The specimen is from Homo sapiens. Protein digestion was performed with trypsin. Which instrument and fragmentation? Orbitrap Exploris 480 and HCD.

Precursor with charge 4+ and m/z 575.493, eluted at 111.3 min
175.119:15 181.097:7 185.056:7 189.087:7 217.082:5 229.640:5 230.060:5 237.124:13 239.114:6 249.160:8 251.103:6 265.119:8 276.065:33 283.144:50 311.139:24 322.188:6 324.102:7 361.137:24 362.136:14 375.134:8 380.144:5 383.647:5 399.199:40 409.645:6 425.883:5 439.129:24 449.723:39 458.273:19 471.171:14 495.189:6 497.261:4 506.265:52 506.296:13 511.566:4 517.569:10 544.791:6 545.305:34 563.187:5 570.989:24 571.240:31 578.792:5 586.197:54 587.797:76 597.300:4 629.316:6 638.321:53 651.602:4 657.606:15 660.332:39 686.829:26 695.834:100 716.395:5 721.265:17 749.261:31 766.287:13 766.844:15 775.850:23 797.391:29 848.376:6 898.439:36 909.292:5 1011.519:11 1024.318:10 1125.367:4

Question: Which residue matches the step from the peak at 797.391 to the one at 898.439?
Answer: Delta = 101.048; match: threonine (T) (residue mass 101.048).

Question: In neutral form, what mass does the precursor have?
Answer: Mass (neutral) 2297.943 Da, computed as (m/z − 1.00728) × 4.

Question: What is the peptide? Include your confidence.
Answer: FYC(+57.02)DYC(+57.02)DTYLTHDSPSVR
Confidence in the match: firm

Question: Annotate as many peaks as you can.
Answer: {"y1": 175.12, "internal DT-CO": 189.09, "internal DT": 217.08, "y4++": 229.64, "internal TY-CO": 237.12, "internal TH": 239.11, "internal TY": 265.12, "internal C(+57.02)D": 276.07, "a2": 283.14, "b2": 311.14, "internal YC(+57.02)": 324.10, "internal DTY-H2O": 362.14, "internal DTY": 380.14, "y7++": 399.20, "y11+++": 425.88, "internal YC(+57.02)D": 439.13, "y8++": 449.72, "y4": 458.27, "b3": 471.17, "y9-H2O++": 497.26, "y9++": 506.27, "y13+++": 517.57, "y5": 545.31, "p-H2O++++": 570.99, "p-NH3++++": 571.24, "y10-H2O++": 578.79, "b4": 586.20, "y10++": 587.80, "y11-H2O++": 629.32, "y11++": 638.32, "y6": 660.33, "y12-H2O++": 686.83, "y12++": 695.83, "a5": 721.27, "b5": 749.26, "y13-H2O++": 766.84, "y13++": 775.85, "y7": 797.39, "y14-H2O++": 848.38, "y8": 898.44, "b6": 909.29, "y9": 1011.52, "b7": 1024.32, "b8": 1125.37}

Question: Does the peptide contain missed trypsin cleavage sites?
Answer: None were missed.